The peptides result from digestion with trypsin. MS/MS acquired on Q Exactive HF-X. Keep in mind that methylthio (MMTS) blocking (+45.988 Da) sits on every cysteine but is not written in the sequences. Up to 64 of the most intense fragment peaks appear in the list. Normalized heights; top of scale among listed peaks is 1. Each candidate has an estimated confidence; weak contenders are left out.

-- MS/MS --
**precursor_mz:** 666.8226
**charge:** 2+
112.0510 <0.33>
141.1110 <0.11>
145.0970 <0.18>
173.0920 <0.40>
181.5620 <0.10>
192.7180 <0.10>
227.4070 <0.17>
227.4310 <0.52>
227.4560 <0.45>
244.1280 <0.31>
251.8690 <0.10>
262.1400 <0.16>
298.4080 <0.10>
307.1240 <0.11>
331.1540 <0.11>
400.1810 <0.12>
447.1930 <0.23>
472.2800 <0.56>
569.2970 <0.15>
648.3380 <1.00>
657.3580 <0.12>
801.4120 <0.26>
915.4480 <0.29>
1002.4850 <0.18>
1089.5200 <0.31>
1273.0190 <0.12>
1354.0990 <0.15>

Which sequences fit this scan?
TAASSNGSGQPLDK (99%)

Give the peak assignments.
mz,ion
472.28,y4
173.09,b2
1089.52,y11
244.13,b3
915.45,y9
801.41,y8
145.10,a2
1002.49,y10
262.14,y2
657.36,y6
400.18,b5-H2O